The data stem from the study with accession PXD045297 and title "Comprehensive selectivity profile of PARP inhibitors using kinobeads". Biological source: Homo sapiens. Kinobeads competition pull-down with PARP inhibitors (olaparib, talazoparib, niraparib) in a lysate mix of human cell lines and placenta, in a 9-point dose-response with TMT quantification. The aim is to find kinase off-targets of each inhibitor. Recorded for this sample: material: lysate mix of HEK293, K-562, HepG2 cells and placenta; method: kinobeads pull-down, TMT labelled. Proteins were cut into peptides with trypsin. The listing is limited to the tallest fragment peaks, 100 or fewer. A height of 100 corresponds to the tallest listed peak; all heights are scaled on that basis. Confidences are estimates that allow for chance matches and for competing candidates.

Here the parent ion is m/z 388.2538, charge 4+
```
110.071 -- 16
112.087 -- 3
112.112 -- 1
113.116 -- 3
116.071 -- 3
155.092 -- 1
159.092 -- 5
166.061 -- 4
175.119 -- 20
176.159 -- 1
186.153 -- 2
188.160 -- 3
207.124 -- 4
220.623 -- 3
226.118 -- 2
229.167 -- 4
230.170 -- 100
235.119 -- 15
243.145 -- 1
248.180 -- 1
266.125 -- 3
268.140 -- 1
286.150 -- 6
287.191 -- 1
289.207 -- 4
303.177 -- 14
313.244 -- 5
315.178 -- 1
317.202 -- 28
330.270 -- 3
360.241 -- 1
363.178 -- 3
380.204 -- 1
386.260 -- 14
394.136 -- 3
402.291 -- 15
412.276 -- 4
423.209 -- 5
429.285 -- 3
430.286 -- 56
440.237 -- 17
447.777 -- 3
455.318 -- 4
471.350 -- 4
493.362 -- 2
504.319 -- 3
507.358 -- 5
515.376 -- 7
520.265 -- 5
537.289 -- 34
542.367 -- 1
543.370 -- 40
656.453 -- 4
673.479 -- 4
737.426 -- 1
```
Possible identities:
#1 (+229.16)-SLLLK(+229.16)PHQR, probability 99%
Calculated mass: 1548.9870 Da
Precursor error: -0.6 ppm
Cleavages seen: 8 of 8
From protein: Serine/threonine-protein kinase PLK1 (PLK1, P53350)
Location: 87-95
Organism: Homo sapiens
Precursor neutral mass: 1548.986 Da
Labelled peaks: {"imm. H": 110.071, "imm. R-NH3": 112.087, "y1": 175.119, "internal-PH-CO": 207.124, "y3++": 220.623, "whole tag": 230.170, "internal-PH": 235.119, "internal-HQ": 266.125, "y2-NH3": 286.150, "a1": 289.207, "y2": 303.177, "b1": 317.202, "internal-PHQ": 363.178, "a2": 402.291, "b2-H2O": 412.276, "y3-NH3": 423.209, "b2": 430.286, "y3": 440.237, "y5++": 447.777, "internal-K(+229.16)P": 455.318, "internal-LK(+229.16)": 471.350, "y6++": 504.319, "b5++": 507.358, "a3": 515.376, "y4-NH3": 520.265, "y4": 537.289, "b3": 543.370, "b4": 656.453}